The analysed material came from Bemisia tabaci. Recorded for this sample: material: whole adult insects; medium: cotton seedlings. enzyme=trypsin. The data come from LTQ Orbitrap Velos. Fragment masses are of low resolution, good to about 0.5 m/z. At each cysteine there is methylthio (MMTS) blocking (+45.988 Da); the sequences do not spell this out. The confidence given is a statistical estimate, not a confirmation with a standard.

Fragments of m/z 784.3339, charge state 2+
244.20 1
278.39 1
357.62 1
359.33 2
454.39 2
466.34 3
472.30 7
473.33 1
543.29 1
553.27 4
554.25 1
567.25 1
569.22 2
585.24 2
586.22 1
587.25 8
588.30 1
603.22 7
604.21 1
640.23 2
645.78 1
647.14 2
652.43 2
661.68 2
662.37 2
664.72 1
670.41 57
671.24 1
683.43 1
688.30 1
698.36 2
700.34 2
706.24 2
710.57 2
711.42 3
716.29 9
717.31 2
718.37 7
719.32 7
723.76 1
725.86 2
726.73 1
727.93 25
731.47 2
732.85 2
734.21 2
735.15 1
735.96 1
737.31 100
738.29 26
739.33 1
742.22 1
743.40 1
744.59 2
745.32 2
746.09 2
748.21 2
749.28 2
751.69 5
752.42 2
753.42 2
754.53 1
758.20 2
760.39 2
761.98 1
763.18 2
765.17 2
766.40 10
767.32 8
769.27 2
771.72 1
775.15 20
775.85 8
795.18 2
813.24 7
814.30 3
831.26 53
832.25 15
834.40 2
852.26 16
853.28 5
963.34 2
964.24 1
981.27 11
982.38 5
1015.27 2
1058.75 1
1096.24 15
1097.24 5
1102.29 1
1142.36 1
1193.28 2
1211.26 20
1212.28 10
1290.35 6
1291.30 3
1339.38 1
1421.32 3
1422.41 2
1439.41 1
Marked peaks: {"466.34": "y4", "553.27": "y5 +S", "737.31": "y7 +PS", "852.26": "y8 +D", "981.27": "y9 +E", "1096.24": "y10 +D", "1211.26": "y11 +D", "670.41": "y12²⁺ +K", "727.93": "y13²⁺ +D", "472.30": "b4", "587.25": "b5 +D", "716.29": "b6 +E", "831.26": "b7 +D", "1290.35": "b12", "1421.32": "b13 +M", "719.32": "y7-H2O", "963.34": "y9-H2O", "1193.28": "y11-H2O", "698.36": "b6-H2O", "813.24": "b7-H2O", "775.15": "prec-H2O²⁺", "473.33": "b4 iso1", "554.25": "y5 iso1", "588.30": "b5 iso1", "717.31": "b6 iso1", "738.29": "y7 iso1", "832.25": "b7 iso1", "853.28": "y8 iso1", "964.24": "y9-H2O iso1", "982.38": "y9 iso1", "1097.24": "y10 iso1", "1212.28": "y11 iso1", "1291.30": "b12 iso1", "1422.41": "b13 iso1"}
Best hit: IDKDDEDPSSGMMK
Confidence: secure
Close rivals: none in contention
Share of listed intensity explained: 76%
Bonds covered: 11 of 13
Protein: Calcyclin-binding protein (BEMITA_LOCUS4560, A0A9P0C942)
Organism: Bemisia tabaci
Measured neutral mass: 1566.653 Da